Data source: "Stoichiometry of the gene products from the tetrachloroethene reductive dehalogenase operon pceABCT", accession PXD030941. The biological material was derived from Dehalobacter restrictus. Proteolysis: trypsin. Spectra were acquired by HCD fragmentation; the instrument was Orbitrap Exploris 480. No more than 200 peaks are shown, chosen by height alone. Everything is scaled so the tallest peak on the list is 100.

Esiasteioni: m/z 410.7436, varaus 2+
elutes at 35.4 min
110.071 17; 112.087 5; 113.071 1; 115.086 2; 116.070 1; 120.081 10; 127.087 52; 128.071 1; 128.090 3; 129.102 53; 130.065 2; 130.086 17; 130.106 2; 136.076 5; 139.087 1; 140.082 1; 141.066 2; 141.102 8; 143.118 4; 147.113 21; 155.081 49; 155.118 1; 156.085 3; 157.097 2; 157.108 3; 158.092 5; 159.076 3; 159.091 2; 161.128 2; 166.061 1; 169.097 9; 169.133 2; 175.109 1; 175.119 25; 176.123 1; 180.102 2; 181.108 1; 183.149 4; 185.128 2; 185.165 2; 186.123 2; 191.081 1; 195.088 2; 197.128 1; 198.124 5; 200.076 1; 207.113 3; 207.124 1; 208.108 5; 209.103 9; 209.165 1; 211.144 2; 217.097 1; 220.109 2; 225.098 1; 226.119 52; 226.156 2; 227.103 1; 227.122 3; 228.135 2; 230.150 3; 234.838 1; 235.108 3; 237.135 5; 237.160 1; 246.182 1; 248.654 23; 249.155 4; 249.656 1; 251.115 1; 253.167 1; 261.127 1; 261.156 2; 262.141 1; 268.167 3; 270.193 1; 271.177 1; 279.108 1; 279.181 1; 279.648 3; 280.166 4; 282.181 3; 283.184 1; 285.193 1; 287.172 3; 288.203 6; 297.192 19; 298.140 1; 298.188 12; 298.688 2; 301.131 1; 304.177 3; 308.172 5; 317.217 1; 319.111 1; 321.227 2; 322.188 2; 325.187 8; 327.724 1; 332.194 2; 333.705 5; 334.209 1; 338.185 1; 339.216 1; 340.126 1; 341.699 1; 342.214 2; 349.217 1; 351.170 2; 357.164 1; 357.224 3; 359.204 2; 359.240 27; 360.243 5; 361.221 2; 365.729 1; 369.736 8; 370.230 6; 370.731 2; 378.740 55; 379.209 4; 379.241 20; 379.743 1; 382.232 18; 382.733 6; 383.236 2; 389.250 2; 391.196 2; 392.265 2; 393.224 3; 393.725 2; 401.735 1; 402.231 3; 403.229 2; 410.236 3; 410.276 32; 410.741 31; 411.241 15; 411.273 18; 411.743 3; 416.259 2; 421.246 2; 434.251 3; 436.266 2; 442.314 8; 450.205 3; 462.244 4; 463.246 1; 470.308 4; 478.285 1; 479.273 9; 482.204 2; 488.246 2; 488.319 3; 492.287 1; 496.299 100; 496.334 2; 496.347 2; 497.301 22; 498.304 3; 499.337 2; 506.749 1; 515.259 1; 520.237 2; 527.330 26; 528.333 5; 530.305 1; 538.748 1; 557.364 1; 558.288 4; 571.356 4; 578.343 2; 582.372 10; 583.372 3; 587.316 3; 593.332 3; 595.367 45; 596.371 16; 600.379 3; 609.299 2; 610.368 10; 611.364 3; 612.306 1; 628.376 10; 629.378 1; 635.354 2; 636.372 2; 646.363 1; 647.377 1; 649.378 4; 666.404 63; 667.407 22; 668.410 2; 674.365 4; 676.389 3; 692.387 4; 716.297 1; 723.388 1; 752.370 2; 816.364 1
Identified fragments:
y1 175.119
y2 288.203
y3 359.240
y4 496.299
y4^2 248.654
y5 595.367
y5^2 298.188
y6 666.404
y6^2 333.705
y7^2 382.232
b2 155.081
b3 226.119
b4 325.187
b5 462.244
b7 646.363
y1-H2O 157.108
y1-NH3 158.092
y2-NH3 271.177
y3-NH3 342.214
y4-H2O 478.285
y4-NH3 479.273
y5-NH3 578.343
y6-NH3 649.378
b3-H2O 208.108
a2 127.087
a3 198.124
a4 297.192
a5 434.251
precursor-H2O^2 401.735
precursor-NH3^2 402.231
precursor^2 410.741
int PA-CO 141.102
int PA 169.097
int HA-CO 181.108
int AL 185.128
int HA 209.103
int VH 237.135
int PAV 268.167
int AVH 308.172
int HAL 322.188
int AVHA 379.209
immonium H 110.071
immonium R-NH3 112.087
a2 isotope 128.090
b2 isotope 156.085
y1 isotope 176.123
b3 isotope 227.122
y4^2 isotope 249.155
y4^2 2nd isotope 249.656
y5^2 isotope 298.688
y6^2 isotope 334.209
y3 isotope 360.243
y7^2 isotope 382.733
y7^2 2nd isotope 383.236
precursor^2 isotope 411.241
precursor^2 2nd isotope 411.743
b5 isotope 463.246
y4 isotope 497.301
y4 2nd isotope 498.304
y5 isotope 596.371
y6 isotope 667.407
y6 2nd isotope 668.410
Likeliest peptide: GPAVHALR
Assignment confidence: 99%
Monoisotopic mass: 819.4715 Da
Precursor error: +1.4 ppm
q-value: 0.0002
Protein: tRNA uridine 5-carboxymethylaminomethyl modification enzyme MnmG (mnmG, A0A857DPC1)
Taxon: Dehalobacter restrictus
Neutral mass: 819.473 Da
Probable co-eluting peptide: RISIGM(+15.99)K/2 at m/z 410.74, with y1 147.113, b2 270.193, y3 351.170, b3 357.224, b4 470.308, b5 527.330, b6 674.365